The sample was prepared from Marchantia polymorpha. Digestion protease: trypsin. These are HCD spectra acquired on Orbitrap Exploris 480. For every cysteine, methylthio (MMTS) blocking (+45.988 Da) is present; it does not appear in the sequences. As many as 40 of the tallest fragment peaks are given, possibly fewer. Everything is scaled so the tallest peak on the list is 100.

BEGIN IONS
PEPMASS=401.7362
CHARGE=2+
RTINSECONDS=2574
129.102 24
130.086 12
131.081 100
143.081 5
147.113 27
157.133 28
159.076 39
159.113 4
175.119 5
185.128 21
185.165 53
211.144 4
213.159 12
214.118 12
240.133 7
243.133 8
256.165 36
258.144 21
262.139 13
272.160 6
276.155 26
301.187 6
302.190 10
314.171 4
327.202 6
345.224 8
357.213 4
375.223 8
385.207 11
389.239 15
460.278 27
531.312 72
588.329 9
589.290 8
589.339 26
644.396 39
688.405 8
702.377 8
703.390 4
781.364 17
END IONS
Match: SAIAALEK
Match probability: 0.99
Modified residues: none
Elemental formula: C35H63N9O12
Monoisotopic mass: 801.4596 Da
Bonds covered: 6 of 7
Protein match: Exocyst component Exo84 C-terminal domain-containing protein (AXG93_2997s1250, A0A176VRM7)
Protein positions: 233-240
Species: Marchantia polymorpha
Order not fixed by the main ion series: S1-A2
Peaks accounted for: 129.10 -> y1-H2O+ | 130.09 -> y1-NH3+ | 131.08 -> a2+ | 143.08 -> internal AA | 147.11 -> y1+ | 157.13 -> internal AI-CO | 159.08 -> b2+ | 185.13 -> internal AI | 243.13 -> internal LE | 256.17 -> internal AIA | 258.14 -> y2-H2O+ | 272.16 -> b3+ | 276.16 -> y2+ | 314.17 -> internal ALE | 327.20 -> internal AIAA | 385.21 -> internal AALE | 389.24 -> y3+ | 460.28 -> y4+ | 531.31 -> y5+ | 644.40 -> y6+